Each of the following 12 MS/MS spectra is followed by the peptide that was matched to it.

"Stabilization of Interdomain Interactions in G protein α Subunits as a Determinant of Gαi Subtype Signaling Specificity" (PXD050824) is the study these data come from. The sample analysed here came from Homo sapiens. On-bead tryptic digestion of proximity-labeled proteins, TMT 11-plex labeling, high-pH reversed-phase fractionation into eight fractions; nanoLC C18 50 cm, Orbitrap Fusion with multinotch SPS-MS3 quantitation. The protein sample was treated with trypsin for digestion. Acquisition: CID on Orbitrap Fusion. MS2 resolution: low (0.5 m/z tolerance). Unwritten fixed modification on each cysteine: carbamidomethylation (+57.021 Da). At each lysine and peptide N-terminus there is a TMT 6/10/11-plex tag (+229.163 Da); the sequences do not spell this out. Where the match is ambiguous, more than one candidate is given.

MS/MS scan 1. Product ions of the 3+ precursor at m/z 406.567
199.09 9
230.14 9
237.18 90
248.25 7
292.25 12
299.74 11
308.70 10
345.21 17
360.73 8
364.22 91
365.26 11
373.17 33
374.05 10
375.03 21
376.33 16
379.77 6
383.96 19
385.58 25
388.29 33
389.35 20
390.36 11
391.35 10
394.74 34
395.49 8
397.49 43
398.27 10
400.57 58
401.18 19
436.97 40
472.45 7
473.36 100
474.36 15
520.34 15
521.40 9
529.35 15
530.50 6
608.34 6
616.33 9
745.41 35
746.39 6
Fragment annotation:
376.33  y1+ +K
473.36  y2+ +P
345.21  y4++ +SE
472.45  b2+ +NQ
529.35  b3+ +G
616.33  b4+ +S
308.70  b4++
745.41  b5+ +E
373.17  b5++
299.74  b4-H2O++
364.22  b5-H2O++
400.57  precursor-H2O+++
474.36  y2+ iso1
530.50  b3+ iso1
Best hit: NQGSEPK
Chance of being right: 95%
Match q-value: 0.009
From protein: Integrin alpha-6 (ITGA6, P23229)

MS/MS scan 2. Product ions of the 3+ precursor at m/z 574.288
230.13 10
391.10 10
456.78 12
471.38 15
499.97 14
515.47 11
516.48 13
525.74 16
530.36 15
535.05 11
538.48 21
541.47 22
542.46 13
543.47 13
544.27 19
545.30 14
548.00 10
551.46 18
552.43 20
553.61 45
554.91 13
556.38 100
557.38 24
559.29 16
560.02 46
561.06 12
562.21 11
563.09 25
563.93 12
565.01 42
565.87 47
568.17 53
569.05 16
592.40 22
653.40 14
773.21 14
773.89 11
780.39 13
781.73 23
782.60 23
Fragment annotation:
592.40  y3+ +SEK
780.39  y5+ +GM
535.05  y7++ +QC
516.48  b3+ +QTG
653.40  b4+ +H
499.97  b7++ +QCG
565.01  b8++ +M
556.38  b8-H2O++
391.10  y5++ or b5++
568.17  precursor-H2O+++
Best hit: QTGHQCGMSEK
Chance of being right: 95%
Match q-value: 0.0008
From protein: Bombesin receptor-activated protein C6orf89 (C6orf89, Q6UWU4)

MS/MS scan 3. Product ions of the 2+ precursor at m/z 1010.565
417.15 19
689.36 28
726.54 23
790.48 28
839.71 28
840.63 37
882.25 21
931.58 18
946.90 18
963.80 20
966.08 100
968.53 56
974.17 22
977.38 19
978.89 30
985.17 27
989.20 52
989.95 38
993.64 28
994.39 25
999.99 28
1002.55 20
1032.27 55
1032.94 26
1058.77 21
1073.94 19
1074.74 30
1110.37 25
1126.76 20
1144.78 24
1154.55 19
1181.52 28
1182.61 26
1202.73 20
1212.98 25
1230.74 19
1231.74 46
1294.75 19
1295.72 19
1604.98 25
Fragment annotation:
417.15  y3+ +IER
1181.52  y10+
1294.75  y11+ +L
726.54  b5+
839.71  b6+ +L
1002.55  b7+ +Y
1073.94  b8+ +A
1182.61  y10+ iso1
1295.72  y11+ iso1
Best hit: VGLNLLYAQTVSDIER
Chance of being right: 90%
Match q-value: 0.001
From protein: Sorting nexin-17 (SNX17, Q15036)

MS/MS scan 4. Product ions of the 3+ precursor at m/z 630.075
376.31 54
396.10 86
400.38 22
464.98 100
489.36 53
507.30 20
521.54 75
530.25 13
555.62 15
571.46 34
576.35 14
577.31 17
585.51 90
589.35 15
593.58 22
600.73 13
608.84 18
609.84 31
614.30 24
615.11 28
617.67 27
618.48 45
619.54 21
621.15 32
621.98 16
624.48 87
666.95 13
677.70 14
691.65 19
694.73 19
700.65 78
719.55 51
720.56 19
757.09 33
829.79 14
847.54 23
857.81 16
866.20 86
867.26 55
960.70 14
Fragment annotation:
376.31  y1+ +K
489.36  y2+ +L
618.48  y3+ +E
719.55  y4+ +T
847.54  y5+ +Q
960.70  y6+ +L
400.38  b3++ +KVL
464.98  b4++ +E
521.54  b5++ +L
585.51  b6++ +Q
700.65  b8++ +TE
757.09  b9++ +L
691.65  b8-H2O++
624.48  precursor-H2O+++
619.54  y3+ iso1
720.56  y4+ iso1
Best hit: KVLELQTELK
Chance of being right: 99%
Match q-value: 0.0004
From protein: Protein bicaudal D homolog 2 (BICD2, Q8TD16)

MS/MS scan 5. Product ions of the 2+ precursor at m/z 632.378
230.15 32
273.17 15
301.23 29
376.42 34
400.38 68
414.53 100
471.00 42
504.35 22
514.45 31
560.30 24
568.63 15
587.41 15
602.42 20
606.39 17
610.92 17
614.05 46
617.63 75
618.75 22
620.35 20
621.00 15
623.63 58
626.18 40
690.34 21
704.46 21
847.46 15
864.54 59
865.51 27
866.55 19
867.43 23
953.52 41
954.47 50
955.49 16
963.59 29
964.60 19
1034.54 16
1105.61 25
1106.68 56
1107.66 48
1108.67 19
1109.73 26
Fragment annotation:
376.42  y1+ +K
504.35  y2+ +Q
617.63  y3+ +L
704.46  y4+ +S
864.54  y5+ +C
963.59  y6+ +V
301.23  b1+ +A
400.38  b2+ +V
560.30  b3+ +C
847.46  y5-NH3+
273.17  a1+
623.63  precursor-H2O++
618.75  y3+ iso1
865.51  y5+ iso1
964.60  y6+ iso1
Best hit: AVCSLQK
Chance of being right: 99%
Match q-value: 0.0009
From protein: Protein TASOR 2 (TASOR2, Q5VWN6)

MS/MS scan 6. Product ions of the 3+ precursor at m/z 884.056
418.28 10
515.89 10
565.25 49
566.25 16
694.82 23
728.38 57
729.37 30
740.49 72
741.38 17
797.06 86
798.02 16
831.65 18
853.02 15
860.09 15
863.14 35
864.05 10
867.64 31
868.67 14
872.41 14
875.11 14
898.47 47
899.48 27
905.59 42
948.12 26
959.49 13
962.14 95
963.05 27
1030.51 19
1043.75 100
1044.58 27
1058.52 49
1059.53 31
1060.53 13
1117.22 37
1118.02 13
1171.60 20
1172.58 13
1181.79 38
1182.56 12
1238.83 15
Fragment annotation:
565.25  y4+
728.38  y5+ +Y
898.47  y7+ +GL
1058.52  y8+ +C
1171.60  y9+ +L
959.49  b7+
1030.51  b8+ +A
515.89  b8++
740.49  b11++ +CCE
797.06  b12++ +L
905.59  b14++ +CG
962.14  b15++ +L
1043.75  b16++ +Y
1181.79  b18++ +FE
1238.83  b19++ +N
418.28  b2+ or y3+
1117.22  y18++ or b17++
566.25  y4+ iso1
899.48  y7+ iso1
1059.53  y8+ iso1
Best hit: TSHSSTEACCELCGLYFENR
Chance of being right: 99%
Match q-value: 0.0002
From protein: Protein Wiz (WIZ, O95785)

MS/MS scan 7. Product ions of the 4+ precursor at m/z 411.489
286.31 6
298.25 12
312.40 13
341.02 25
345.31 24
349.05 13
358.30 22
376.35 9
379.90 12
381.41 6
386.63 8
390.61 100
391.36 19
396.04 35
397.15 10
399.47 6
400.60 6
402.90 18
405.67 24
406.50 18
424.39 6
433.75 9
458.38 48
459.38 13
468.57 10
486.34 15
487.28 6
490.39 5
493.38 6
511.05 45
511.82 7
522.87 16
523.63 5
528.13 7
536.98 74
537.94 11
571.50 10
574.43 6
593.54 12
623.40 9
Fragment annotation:
345.31  y3+ +GLR
458.38  y4+ +I
571.50  y5+ +L
286.31  y5++
511.05  y9++
358.30  b2+ +AG
486.34  b3+ +Q
623.40  b4+ +H
312.40  b4++
468.57  b7++ +PSQ
536.98  b8++ +H
593.54  b9++ +L
396.04  b9+++
459.38  y4+ iso1
487.28  b3+ iso1
Best hit: AGQHPSQHLIGLR
Chance of being right: 99%
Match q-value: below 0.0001
From protein: Vezatin (VEZT, Q9HBM0)

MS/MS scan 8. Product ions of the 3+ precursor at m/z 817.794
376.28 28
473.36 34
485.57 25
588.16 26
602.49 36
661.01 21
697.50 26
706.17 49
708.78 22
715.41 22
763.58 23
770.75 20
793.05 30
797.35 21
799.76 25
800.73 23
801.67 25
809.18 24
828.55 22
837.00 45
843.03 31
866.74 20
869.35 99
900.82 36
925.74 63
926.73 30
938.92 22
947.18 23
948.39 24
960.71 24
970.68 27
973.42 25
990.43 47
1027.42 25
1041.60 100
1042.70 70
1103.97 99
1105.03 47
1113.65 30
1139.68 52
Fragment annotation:
473.36  y4+
602.49  y5+ +E
715.41  y6+ +L
828.55  y7+ +L
1113.65  y10+ +VDA
706.17  y13++ +PSL
485.57  b3+ +LAA
970.68  b8+
1041.60  b9+ +A
869.35  b16++
925.74  b17++ +L
990.43  b18++ +E
1103.97  b20++ +QV
661.01  b12-H2O++
1042.70  b9+ iso1
Best hit: LAALEGDAAPSLVDALLEQVAR
Chance of being right: 90%
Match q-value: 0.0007
From protein: TNFAIP3-interacting protein 2 (TNIP2, Q8NFZ5)

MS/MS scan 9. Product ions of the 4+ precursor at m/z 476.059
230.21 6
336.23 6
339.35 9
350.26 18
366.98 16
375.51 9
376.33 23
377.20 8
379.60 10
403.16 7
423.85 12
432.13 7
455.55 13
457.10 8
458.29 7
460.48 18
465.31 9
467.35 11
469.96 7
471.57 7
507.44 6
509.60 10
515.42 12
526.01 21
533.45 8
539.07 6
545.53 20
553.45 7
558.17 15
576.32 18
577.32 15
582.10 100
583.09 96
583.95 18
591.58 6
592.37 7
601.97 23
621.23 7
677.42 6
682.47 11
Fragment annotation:
376.33  y1+ +K
423.85  y3++ +IK
545.53  y5++ +EN
601.97  y6++ +I
350.26  b4++
509.60  b9+++
553.45  b3-NH3+
682.47  b4-NH3+
377.20  y1+ iso1
Best hit: LRAEIENIKK
Chance of being right: 99%
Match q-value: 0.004
From protein: Keratin, type II cytoskeletal 4 (KRT4, P19013)

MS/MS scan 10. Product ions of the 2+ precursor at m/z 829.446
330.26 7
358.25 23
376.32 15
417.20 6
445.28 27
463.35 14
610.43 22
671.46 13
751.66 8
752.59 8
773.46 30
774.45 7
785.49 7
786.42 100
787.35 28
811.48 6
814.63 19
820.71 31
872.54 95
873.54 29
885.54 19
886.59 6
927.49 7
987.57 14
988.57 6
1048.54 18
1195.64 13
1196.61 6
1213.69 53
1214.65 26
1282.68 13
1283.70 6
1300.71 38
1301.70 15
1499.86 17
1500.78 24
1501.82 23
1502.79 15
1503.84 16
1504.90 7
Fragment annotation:
376.32  y1+ +K
463.35  y2+ +S
610.43  y3+ +F
773.46  y4+ +Y
872.54  y5+ +V
987.57  y6+ +D
1213.69  y8+ +PE
1300.71  y9+ +S
358.25  b1+ +Q
445.28  b2+ +S
671.46  b4+ +PE
786.42  b5+ +D
885.54  b6+ +V
1048.54  b7+ +Y
1195.64  b8+ +F
1282.68  b9+ +S
330.26  a1+
417.20  a2+
820.71  precursor-H2O++
774.45  y4+ iso1
787.35  b5+ iso1
873.54  y5+ iso1
886.59  b6+ iso1
988.57  y6+ iso1
1214.65  y8+ iso1
1301.70  y9+ iso1
Best hit: QSPEDVYFSK
Chance of being right: 99%
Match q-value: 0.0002
From protein: Ephrin type-A receptor 2 (EPHA2, P29317)

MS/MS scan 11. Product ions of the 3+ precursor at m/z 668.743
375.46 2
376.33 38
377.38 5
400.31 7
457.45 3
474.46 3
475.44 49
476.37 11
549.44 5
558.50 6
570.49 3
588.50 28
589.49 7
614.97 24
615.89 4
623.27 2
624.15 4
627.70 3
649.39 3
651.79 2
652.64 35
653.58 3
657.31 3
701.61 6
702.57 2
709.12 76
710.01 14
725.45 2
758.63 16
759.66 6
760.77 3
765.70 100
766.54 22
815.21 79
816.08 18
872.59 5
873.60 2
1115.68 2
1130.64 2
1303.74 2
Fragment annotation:
376.33  y1+ +K
475.44  y2+ +V
588.50  y3+ +I
701.61  y4+ +I
758.63  y5+ +G
400.31  b2+ +GI
725.45  b5+ +PLD
872.59  b6+ +F
624.15  b10++
1303.74  b11+ +G
652.64  b11++
709.12  b12++ +I
765.70  b13++ +I
815.21  b14++ +V
457.45  y2-H2O+
570.49  y3-H2O+
614.97  b10-H2O++
377.38  y1+ iso1
476.37  y2+ iso1
589.49  y3+ iso1
702.57  y4+ iso1
759.66  y5+ iso1
873.60  b6+ iso1
Best hit: GIPLDFSSSLGIIVK
Chance of being right: 99%
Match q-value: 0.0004
From protein: Myoferlin (MYOF, Q9NZM1)

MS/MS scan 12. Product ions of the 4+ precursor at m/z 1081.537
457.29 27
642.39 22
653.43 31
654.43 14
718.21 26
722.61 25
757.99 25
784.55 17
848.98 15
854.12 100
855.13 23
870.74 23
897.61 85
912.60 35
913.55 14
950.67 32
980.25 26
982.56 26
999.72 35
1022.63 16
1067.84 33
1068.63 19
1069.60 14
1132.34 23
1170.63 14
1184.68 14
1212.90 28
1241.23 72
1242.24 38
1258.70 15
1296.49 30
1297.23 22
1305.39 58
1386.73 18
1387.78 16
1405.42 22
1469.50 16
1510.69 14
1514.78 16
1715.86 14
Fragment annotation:
642.39  y3+ +HEK
982.56  y6+ +PQD
854.12  y13++
897.61  y14++ +S
999.72  y16++ +GF
1212.90  y21++
1241.23  y22++ +G
1305.39  y23++ +Q
870.74  y23+++
1405.42  y25++ +SI
1469.50  y27++ +GA
457.29  b2+ +QV
653.43  b4+ +PV
784.55  b5+ +M
912.60  b6+ +Q
1258.70  b10+
1386.73  b11+ +Q
722.61  b12++ +G
1514.78  b13+ +A
757.99  b13++
950.67  b17++
1022.63  b19++ or y28+++
654.43  b4+ iso1
913.55  b6+ iso1
1387.78  b11+ iso1
Best hit: QVPVMQGTGMQGASIQGGSQPGGFSPGQNQVTPQDHEK
Chance of being right: 90%
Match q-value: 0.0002
From protein: Cleavage stimulation factor subunit 2 (CSTF2, P33240)